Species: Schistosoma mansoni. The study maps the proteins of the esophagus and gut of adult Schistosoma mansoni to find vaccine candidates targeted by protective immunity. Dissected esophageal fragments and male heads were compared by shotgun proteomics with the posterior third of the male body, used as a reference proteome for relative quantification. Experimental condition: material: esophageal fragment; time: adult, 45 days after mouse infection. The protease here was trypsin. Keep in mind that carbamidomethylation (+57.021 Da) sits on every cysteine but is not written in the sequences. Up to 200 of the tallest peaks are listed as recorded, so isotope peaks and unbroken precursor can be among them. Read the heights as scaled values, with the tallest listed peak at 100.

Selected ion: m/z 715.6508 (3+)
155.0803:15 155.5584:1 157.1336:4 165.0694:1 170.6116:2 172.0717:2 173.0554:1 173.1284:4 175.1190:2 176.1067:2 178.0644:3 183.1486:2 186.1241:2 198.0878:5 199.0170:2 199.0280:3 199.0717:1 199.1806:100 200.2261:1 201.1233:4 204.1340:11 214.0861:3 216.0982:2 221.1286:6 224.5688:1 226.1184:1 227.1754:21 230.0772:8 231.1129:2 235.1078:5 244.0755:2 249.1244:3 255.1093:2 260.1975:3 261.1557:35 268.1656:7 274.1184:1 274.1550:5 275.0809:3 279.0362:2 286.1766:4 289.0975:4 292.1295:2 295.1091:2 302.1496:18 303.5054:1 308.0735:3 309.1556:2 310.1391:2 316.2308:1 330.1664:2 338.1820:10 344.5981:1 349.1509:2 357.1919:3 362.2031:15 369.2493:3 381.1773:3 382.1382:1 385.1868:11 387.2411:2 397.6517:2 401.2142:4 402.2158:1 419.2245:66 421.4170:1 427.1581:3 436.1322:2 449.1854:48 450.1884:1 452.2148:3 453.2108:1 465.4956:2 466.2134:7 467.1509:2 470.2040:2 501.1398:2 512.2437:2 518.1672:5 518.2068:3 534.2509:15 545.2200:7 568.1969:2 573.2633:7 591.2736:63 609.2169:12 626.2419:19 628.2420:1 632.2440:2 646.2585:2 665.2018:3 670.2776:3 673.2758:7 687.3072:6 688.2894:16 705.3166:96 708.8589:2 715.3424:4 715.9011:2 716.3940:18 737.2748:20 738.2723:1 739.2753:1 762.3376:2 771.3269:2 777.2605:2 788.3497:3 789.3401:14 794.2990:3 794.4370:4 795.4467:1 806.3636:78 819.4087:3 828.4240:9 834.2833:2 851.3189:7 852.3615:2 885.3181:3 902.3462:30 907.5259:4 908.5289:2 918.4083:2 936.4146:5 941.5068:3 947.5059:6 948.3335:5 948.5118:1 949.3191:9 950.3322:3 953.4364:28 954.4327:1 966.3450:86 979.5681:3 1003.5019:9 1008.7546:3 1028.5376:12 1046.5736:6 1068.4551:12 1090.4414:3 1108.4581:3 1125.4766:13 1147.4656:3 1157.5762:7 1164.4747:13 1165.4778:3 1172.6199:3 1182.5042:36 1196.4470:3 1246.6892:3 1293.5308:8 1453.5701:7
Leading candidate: IIPGFM(+15.99)CQGGDFTNGDGTGGK (prob. 99%)
Error: +0.1 ppm | Matched intensity: 63% | Bond coverage: 13 of 20 | Source protein: Peptidyl-prolyl cis-trans isomerase (Q26565) | Location: 54-74 | Neutral mass: 2143.931 Da
Fragment annotation: 204.1340 y2, 261.1557 y3, 362.2031 y4, 419.2245 y5, 534.2509 y6, 591.2736 y7, 705.3166 y8, 806.3636 y9, 953.4364 y10, 1068.4551 y11, 1125.4766 y12, 1182.5042 y13, 227.1754 b2, 186.1241 y2-H2O, 401.2142 y5-H2O, 573.2633 y7-H2O, 687.3072 y8-H2O, 688.2894 y8-NH3, 788.3497 y9-H2O, 789.3401 y9-NH3, 1108.4581 y12-NH3, 1293.5308 y14-NH3, 1453.5701 y15-NH3, 199.1806 a2, 155.0803 int. PG, 172.0717 int. NG, 173.0554 int. GD, 198.0878 int. TN-H2O, 216.0982 int. TN, 221.1286 int. FT-CO, 230.0772 int. GGD, 231.1129 int. FT-H2O, 249.1244 int. FT, 268.1656 int. IPG, 289.0975 int. CQ, 295.1091 int. FM(+15.99), 302.1496 int. PGF, 308.0735 int. M(+15.99)C, 436.1322 int. M(+15.99)CQ, 449.1854 int. PGFM(+15.99), 609.2169 int. PGFM(+15.99)C, 737.2748 int. PGFM(+15.99)CQ, 402.2158 y5-H2O isotope, 450.1884 int. PGFM(+15.99) isotope, 738.2723 int. PGFM(+15.99)CQ isotope, 739.2753 int. PGFM(+15.99)CQ 2nd isotope, 954.4327 y10 isotope
Further peaks fit a co-eluting peptide: CNESILYVDYR (2+, m/z 716.33): 175.1190 y1, 275.0809 b2, 338.1820 y2, 453.2108 y3, 715.3424 y5, 828.4240 y6, 941.5068 y7, 1028.5376 y8, 1157.5762 y9